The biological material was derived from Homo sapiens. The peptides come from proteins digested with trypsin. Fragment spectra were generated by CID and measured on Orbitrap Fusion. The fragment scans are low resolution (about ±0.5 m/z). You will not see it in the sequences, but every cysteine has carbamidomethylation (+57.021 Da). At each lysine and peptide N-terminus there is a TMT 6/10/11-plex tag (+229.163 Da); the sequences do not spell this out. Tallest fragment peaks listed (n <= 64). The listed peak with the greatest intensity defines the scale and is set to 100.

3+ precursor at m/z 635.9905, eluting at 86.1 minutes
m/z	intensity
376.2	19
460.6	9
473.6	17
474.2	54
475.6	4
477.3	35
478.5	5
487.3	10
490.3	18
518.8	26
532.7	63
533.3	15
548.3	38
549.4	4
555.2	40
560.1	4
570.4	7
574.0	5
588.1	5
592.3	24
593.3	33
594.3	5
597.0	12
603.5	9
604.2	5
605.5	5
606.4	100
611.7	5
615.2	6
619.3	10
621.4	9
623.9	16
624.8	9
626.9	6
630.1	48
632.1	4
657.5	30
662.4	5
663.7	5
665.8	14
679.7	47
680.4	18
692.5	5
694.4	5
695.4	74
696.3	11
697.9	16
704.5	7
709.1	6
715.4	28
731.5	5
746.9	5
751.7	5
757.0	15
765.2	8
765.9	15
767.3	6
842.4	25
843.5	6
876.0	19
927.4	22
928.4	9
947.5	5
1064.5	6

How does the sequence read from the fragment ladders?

The precursor at m/z 635.9905 with charge 3+ has a neutral mass of 1904.950 Da.

y ladder (C-terminus first), start = water + proton (19.018):
y1 376.2: +357.2 = K(+229.16)
y2 477.3: +101.1 = T
y3 548.3: +71.0 = A
y4 695.4: +147.1 = F
y5 842.4: +147.0 = F
Mass difference, last y ion to MH+: 1063.6 = residues left unassigned

For the b series, read from the N-terminus and start from a proton (1.007):
b 593.3: +592.3 = residues left unassigned
b 680.4: +87.1 = S
b 767.3: +86.9 = S
b 927.4: +160.1 = C(+57.02)
b 1064.5: +137.1 = H

Combined: <gap 592.3>SSCHFFATK. These steps give only the mass of each gap.

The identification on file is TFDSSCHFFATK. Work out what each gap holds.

592.3 Da is [TMT6plex]-TFD, whose residues add up to 592.306.
Its calculated mass is 1904.950 Da, and the precursor gives 1904.950.

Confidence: 0.99
Peak identities:
606.4  b8²⁺
695.4  y4
532.7  b7²⁺
630.1  prec-H2O³⁺
679.7  b9²⁺
548.3  y3
477.3  y2
593.3  b3
657.5  y9²⁺
715.4  b10²⁺
842.4  y5
927.4  b6
376.2  y1
680.4  b4
490.3  y6²⁺
757.0  b11-H2O²⁺
765.9  b11²⁺
696.3  y4 iso1
928.4  b6 iso1
570.4  y7²⁺
767.3  b5
843.5  y5 iso1
1064.5  b7
478.5  y2 iso1
662.4  b4-H2O
594.3  b3 iso1
549.4  y3 iso1